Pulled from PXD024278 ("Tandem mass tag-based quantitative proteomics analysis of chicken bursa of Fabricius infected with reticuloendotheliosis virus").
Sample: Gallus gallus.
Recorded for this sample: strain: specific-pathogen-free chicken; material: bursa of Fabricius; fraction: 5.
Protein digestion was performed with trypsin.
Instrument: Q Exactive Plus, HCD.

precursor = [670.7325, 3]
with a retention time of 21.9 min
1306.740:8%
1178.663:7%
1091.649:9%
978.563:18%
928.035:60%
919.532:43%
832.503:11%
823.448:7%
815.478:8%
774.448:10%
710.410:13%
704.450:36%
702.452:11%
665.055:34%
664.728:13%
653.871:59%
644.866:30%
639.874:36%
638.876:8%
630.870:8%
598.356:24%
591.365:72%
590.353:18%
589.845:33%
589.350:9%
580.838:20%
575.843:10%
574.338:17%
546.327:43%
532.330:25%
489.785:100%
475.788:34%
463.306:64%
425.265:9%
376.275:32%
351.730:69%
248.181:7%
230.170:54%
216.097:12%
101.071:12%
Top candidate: (tmt)-K(tmt)DFEISQIQSK(tmt) (99%)
Precursor error: -0.5 ppm; Intensity explained: 77%; Backbone bonds with an ion: 9 of 10; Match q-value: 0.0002; Observed mass: 2009.176 Da
Peak assignments:
376.28,y1
463.31,y2
591.37,y3
704.45,y4
832.50,y5
919.53,y6
702.45,b2
351.73,b2++
425.27,b3++
978.56,b4
489.79,b4++
1091.65,b5
546.33,b5++
589.85,b6++
1306.74,b7
653.87,b7++
710.41,b8++
774.45,b9++
574.34,y3-NH3
815.48,y5-NH3
580.84,b6-H2O++
644.87,b7-H2O++
664.73,precursor-H2O+++
665.06,precursor-NH3+++
216.10,SQ internal
101.07,Imm-Q
230.17,cleaved tag